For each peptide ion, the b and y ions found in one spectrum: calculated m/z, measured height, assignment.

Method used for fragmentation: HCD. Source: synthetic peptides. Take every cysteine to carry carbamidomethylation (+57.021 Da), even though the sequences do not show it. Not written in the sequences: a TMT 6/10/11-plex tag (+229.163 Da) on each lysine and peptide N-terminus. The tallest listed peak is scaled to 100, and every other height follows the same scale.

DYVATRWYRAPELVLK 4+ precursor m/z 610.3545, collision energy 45
	[245.18 2] y2^2+
	[345.20 55] b1
	[376.28 88] y1
	[468.26 11] b6^2+
	[480.92 13] b9^3+
	[489.36 100] y2
	[508.26 54] b2
	[536.95 2] b11^3+
	[554.00 1] y11^3+
	[561.30 3] b7^2+
	[579.97 22] b12^3+
	[588.43 34] y3
	[607.33 35] b3
	[611.36 2] y13^3+
	[617.66 4] b13^3+
	[642.83 9] b8^2+
	[650.69 5] b14^3+
	[659.41 4] y9^2+
	[678.37 18] b4
	[688.38 2] b15^3+
	[698.74 7] y15^3+
	[701.51 12] y4
	[720.88 2] b9^2+
	[752.45 8] y10^2+
	[756.40 2] b10^2+
	[779.41 5] b5
	[830.55 3] y5
	[869.45 6] b12^2+
	[927.61 5] y6

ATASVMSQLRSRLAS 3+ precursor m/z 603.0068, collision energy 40
	[106.05 8] y1
	[177.09 5] y2
	[301.21 18] b1
	[402.26 11] b2
	[446.27 5] y4
	[473.29 21] b3
	[533.30 16] y5
	[560.32 100] b4
	[624.35 5] y11^2+
	[659.39 68] b5
	[667.86 8] y12^2+
	[681.37 3] b11^2+
	[703.38 8] y13^2+
	[753.91 11] y14^2+
	[759.42 5] b12^2+
	[790.43 16] b6
	[815.97 3] b13^2+
	[877.47 3] b7

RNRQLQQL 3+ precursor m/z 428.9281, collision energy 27
	[132.10 40] y1
	[260.16 9] y2
	[328.71 15] b3^2+
	[392.74 11] b4^2+
	[393.24 8] y6^2+
	[449.28 34] b5^2+
	[513.31 100] b6^2+
	[577.34 72] b7^2+

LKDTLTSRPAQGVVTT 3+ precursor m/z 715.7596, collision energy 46
	[120.07 47] y1
	[221.11 36] y2
	[343.25 36] b1
	[350.76 5] b2^2+
	[408.27 100] b3^2+
	[458.80 26] b4^2+
	[515.34 23] b5^2+
	[565.86 18] b6^2+
	[609.38 19] b7^2+
	[687.43 6] b8^2+
	[700.51 5] b2
	[735.96 2] b9^2+
	[771.47 9] b10^2+
	[815.54 18] b3
	[835.50 5] b11^2+
	[864.01 15] b12^2+
	[913.55 5] b13^2+
	[916.59 2] b4
	[1015.55 3] y10
	[1029.67 4] b5
	[1130.72 3] b6
	[1217.75 4] b7
	[1229.68 3] y12

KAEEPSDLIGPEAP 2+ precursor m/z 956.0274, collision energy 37
	[116.07 4] y1
	[187.11 5] y2
	[413.20 4] y4
	[587.43 8] b1
	[608.33 100] b7^2+
	[658.47 2] b2
	[664.88 41] b8^2+
	[721.42 11] b9^2+
	[749.93 11] b10^2+
	[787.51 6] b3
	[798.46 1] b11^2+
	[862.98 3] b12^2+
	[898.50 1] b13^2+
	[916.55 15] b4
	[1215.66 24] b7
	[1328.75 11] b8
	[1441.83 5] b9
	[1498.85 3] b10

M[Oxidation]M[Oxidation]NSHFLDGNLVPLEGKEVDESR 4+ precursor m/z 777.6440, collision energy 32
	[175.12 5] y1
	[262.15 11] y2
	[391.19 13] y3
	[431.69 26] b5^2+
	[496.60 3] y11^3+
	[505.23 20] b6^2+
	[506.22 5] y4
	[561.77 8] b7^2+
	[574.81 10] y8^2+
	[605.29 2] y5
	[619.28 11] b8^2+
	[638.28 2] b3
	[639.33 3] y9^2+
	[647.79 3] b9^2+
	[695.87 2] y10^2+
	[704.81 20] b10^2+
	[725.32 5] b4
	[744.40 100] y11^2+
	[749.40 2] y18^3+
	[761.36 20] b11^2+
	[793.93 25] y12^2+
	[810.89 5] b12^2+
	[850.48 8] y13^2+
	[862.37 3] b5
	[907.50 5] y14^2+
	[936.01 21] y15^2+
	[993.52 21] y16^2+
	[1050.06 16] y17^2+
	[1123.60 8] y18^2+
	[1487.79 5] y11

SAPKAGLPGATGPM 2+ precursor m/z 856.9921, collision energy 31
	[247.11 89] y2
	[304.13 25] y3
	[317.20 16] b1
	[388.24 29] b2
	[405.18 15] y4
	[476.22 3] y5
	[485.29 2] b3
	[533.24 2] y6
	[542.35 100] b7^2+
	[590.88 7] b8^2+
	[619.39 34] b9^2+
	[630.29 86] y7
	[654.91 85] b10^2+
	[663.38 2] y12^2+
	[698.89 1] y13^2+
	[705.43 89] b11^2+
	[733.94 82] b12^2+
	[743.38 4] y8
	[782.47 5] b13^2+
	[800.40 1] y9
	[842.55 7] b4
	[913.59 8] b5
	[970.61 14] b6
	[1083.69 47] b7
	[1237.77 4] b9
	[1308.80 7] b10
	[1325.74 4] y12
	[1396.78 2] y13
	[1409.85 2] b11
	[1466.87 3] b12

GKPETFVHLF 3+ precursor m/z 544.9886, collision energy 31
	[166.09 1] y1
	[279.17 6] y2
	[322.73 1] b2^2+
	[416.23 5] y3
	[435.78 2] b4^2+
	[486.30 5] b5^2+
	[559.83 33] b6^2+
	[609.37 100] b7^2+
	[677.90 22] b8^2+
	[1217.73 3] b7

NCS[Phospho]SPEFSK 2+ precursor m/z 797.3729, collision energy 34
	[344.21 77] b1
	[376.28 97] y1
	[418.74 10] y5^2+
	[463.31 54] y2
	[504.24 37] b2
	[610.38 52] y3
	[836.47 100] y5
	[923.50 85] y6